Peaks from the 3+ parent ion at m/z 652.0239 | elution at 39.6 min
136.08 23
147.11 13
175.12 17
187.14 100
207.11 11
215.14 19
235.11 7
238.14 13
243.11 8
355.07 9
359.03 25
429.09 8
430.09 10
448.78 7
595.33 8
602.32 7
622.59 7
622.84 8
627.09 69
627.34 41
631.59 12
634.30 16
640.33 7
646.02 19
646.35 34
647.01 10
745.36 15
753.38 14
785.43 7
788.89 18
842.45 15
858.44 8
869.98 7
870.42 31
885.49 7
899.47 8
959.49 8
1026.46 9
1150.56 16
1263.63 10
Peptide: NRGGPILGNVTISAERGSR - good, 90%
Modified residues: none | Molecular formula: C80H140N30O27 | Calculated mass: 1953.0504 Da | Mass error: -0.3 ppm | Matched intensity: 21% | Bonds covered: 5 of 18 | Protein: Mitotic-spindle organizing protein 2 (Mzt2, Q9CQ25) | Residues: 110-128 | Protein's organism: Mus musculus
Interpreted peaks: y1 at 175.12, y4^2+ at 238.14, y15^2+ at 785.43, y17^2+ at 842.45, b6 at 595.33, y7-NH3 at 745.36, y8-NH3 at 858.44, y9-NH3 at 959.49, p-H2O^3+ at 646.02, p-NH3^3+ at 646.35

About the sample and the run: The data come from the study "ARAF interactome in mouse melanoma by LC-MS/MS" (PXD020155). Sample organism: Mus musculus. Conditions of this sample: strain: NRAS-mutated mouse melanoma cells; material: cultured melanoma cells; medium: HAM F-12 with 10% fetal bovine serum; extract: anti-ARAF immunoprecipitation, on-bead tryptic digest. Proteolysis was carried out with trypsin. Tandem mass spectra were obtained on Q Exactive HF-X by means of HCD fragmentation.